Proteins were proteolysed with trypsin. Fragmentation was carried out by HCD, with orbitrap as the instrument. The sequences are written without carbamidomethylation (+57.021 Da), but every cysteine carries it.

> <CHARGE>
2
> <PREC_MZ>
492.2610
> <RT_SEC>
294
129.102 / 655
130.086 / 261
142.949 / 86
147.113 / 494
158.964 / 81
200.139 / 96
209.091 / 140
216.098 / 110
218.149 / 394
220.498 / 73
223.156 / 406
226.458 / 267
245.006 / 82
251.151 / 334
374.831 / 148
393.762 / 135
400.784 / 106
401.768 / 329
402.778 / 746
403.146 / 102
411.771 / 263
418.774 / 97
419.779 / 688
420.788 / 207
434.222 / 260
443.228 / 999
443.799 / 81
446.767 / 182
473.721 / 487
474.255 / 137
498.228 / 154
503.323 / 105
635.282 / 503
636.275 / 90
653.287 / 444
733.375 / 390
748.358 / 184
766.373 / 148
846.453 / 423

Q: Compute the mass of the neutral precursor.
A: 982.507 Da, the result of (m/z minus 1.00728) times 2.

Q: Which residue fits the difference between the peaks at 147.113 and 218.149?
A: Observed 71.036, residue mass 71.037, matched to alanine (A).

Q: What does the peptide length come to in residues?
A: Number of residues: 9.

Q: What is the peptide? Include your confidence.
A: HLDDATIAK
Conf.: 99%

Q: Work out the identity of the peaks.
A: y1-H2O at 129.10 | y1-NH3 at 130.09 | y1 at 147.11 | y2-H2O at 200.14 | y2 at 218.15 | a2 at 223.16 | b2 at 251.15 | internal DDAT at 403.15 | y5 at 503.32 | b6-H2O at 635.28 | b6 at 653.29 | y7 at 733.38 | b7-H2O at 748.36 | b7 at 766.37 | y8 at 846.45

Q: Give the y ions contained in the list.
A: y1, y2, y5, y7 and y8.